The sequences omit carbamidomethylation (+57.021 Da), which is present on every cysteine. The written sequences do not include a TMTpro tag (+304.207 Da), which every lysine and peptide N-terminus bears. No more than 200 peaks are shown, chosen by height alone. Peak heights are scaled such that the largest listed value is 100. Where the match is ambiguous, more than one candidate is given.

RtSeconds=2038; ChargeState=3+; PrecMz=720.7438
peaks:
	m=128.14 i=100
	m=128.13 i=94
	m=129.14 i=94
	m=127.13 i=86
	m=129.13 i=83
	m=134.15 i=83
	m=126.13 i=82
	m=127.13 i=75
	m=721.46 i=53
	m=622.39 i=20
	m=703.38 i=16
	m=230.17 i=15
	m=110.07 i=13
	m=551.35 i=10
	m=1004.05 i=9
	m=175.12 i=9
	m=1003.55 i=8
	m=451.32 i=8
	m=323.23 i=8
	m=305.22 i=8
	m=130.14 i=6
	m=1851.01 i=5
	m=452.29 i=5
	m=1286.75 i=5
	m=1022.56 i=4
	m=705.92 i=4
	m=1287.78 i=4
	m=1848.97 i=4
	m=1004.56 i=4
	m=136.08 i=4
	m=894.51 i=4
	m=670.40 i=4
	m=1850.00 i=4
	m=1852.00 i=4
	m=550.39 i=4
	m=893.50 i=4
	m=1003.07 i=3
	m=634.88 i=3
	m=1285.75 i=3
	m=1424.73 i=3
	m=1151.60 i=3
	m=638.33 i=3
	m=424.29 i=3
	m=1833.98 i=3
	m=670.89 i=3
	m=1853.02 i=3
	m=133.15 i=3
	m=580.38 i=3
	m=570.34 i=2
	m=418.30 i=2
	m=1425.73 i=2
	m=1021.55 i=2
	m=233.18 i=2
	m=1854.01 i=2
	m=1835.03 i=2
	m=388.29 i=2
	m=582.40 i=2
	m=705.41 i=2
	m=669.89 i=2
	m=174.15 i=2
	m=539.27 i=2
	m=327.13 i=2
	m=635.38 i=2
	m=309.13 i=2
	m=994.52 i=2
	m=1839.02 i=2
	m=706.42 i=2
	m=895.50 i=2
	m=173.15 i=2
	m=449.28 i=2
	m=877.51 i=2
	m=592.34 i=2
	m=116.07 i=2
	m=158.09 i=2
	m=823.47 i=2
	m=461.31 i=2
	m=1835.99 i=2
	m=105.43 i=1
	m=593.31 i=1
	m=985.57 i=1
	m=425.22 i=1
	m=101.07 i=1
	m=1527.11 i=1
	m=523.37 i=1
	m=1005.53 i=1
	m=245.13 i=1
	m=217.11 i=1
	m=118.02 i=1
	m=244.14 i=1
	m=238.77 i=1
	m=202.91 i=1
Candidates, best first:
1. KCLEQAALVNYSR (90%)
Modifications: only the fixed ones | Calculated monoisotopic mass: 2159.2018 Da | Intensity explained: 73% | Taxon: Mus musculus | Neutral mass: 2159.210 Da | Order not shown by the fragments: K1-C2, L3-E4, Y11-S12
Ion assignments:
immonium Q: 101.07
reporter ion: 126.13
reporter ion: 127.13
reporter ion: 127.13
reporter ion: 128.13
reporter ion: 128.14
reporter ion: 129.13
reporter ion: 129.14
reporter ion: 130.14
reporter ion: 133.15
reporter ion: 134.15
immonium Y: 136.08
y1-NH3: 158.09
y1: 175.12
y2-H2O: 244.14
y2-NH3: 245.13
whole tag: 305.22
y3: 425.22
b2²⁺: 449.28
y4: 539.27
b4²⁺: 570.34
y5: 638.33
b6²⁺: 669.89
b7²⁺: 705.41
y8: 893.50
y8 iso1: 894.51
y9-H2O: 1003.55
y9-H2O iso1: 1004.56
y9: 1021.55

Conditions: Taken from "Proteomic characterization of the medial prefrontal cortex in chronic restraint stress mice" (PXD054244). The biological material was derived from Mus musculus. Sample details: material: medial prefrontal cortex. Digestion protease: trypsin. Acquisition was done on Orbitrap Fusion Lumos.